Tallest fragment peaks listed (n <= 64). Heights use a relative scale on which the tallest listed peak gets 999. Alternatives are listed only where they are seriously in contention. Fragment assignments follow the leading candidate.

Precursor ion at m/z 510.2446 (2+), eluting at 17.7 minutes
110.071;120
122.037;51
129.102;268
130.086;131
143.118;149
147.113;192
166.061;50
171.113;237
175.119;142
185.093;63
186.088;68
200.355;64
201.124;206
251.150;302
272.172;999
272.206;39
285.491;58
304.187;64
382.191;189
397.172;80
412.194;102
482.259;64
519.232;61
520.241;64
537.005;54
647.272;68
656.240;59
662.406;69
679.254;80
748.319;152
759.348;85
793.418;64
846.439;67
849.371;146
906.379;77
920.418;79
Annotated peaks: 175.119 -> y1 | 272.172 -> y2 | 849.371 -> y7 | 920.418 -> y8 | 171.113 -> b2 | 748.319 -> b7 | 143.118 -> a2
First choice: VATTEMDPR - very high, 99%
Modifications: none
Backbone bonds with an ion: 4 of 8
Organism: Mus musculus
Observed mass: 1018.475 Da
Residues whose order the peaks leave open: T3-D7

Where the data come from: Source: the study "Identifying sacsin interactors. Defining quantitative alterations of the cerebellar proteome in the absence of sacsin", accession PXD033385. Organisms in this study: Homo sapiens and Mus musculus. Recorded for this sample: strain: C57BL/6; material: cerebellum; genotype: Sacs knockout; extract: whole tissue lysate (8 M urea); method: Orbitrap Exploris 480. Proteins were subjected to digestion with trypsin. MS2 fragmentation method: HCD.